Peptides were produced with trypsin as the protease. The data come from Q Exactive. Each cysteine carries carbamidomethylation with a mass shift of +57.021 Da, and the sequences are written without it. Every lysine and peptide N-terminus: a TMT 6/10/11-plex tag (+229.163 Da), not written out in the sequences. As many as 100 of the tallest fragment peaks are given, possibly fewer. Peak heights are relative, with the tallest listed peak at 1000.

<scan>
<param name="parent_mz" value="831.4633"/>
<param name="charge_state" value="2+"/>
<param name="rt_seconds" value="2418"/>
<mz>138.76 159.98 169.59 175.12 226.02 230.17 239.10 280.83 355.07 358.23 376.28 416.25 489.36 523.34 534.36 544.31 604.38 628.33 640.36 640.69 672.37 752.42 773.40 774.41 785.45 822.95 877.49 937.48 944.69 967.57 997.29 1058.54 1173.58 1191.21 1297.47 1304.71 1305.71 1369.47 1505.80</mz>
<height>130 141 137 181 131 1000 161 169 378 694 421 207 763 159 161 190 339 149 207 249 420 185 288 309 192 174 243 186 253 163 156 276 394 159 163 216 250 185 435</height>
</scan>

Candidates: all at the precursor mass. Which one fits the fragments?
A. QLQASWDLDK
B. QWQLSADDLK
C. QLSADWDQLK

Answer B: QWQLSADDLK.

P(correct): 99%
Annotation:
230.17 → tag ion
489.36 → y2
358.23 → b1
376.28 → y1
672.37 → b3
1173.58 → b8
604.38 → y3
1058.54 → b7
1305.71 → y9 13C
877.49 → y6
1304.71 → y9
785.45 → b4
544.31 → b2
822.95 → precursor-NH3^2+